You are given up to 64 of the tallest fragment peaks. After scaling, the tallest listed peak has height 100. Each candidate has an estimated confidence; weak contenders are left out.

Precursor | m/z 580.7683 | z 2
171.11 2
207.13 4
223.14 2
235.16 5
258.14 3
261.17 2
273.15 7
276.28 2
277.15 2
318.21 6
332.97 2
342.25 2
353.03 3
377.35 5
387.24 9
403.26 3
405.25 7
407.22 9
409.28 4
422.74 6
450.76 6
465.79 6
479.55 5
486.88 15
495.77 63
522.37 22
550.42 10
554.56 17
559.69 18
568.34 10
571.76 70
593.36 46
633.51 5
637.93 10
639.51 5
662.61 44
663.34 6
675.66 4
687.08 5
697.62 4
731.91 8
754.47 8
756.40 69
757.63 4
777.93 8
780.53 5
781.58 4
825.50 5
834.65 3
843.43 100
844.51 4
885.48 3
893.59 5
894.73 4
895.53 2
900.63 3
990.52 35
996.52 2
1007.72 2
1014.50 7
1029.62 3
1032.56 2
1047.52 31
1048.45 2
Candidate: LGFSYADMEK
Conf.: confident, 99%
Monoisotopic mass: 1159.5220 Da
Explained intensity: 71%
Bonds covered: 9 of 9
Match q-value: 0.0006
Peak identities: b2 (171.11); y2-H2O (258.14); y2 (276.28); b3 (318.21); a4 (377.35); b4-H2O (387.24); b4 (405.25); y3 (407.22); y8-H2O++ (486.88); y8++ (495.77); y4 (522.37); b5-H2O (550.42); b5 (568.34); prec-H2O++ (571.76); y5 (593.36); b6 (639.51); b7 (754.47); y6 (756.40); y7-H2O (825.50); y7 (843.43); y7 13C (844.51); b8 (885.48); y8 (990.52); b9-H2O (996.52); b9 (1014.50); y9 (1047.52); y9 13C (1048.45)

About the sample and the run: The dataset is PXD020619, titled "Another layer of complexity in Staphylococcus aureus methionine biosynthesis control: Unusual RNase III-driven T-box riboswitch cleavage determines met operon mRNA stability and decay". Source species: Staphylococcus aureus subsp. aureus str. Newman. Sample conditions: strain: Newman; material: cells; medium: chemically defined medium without methionine; treatment: methionine addition after methionine deprivation; dose: 10 mM methionine. Digestion enzyme: trypsin. The fragment scans are low resolution (about ±0.5 m/z).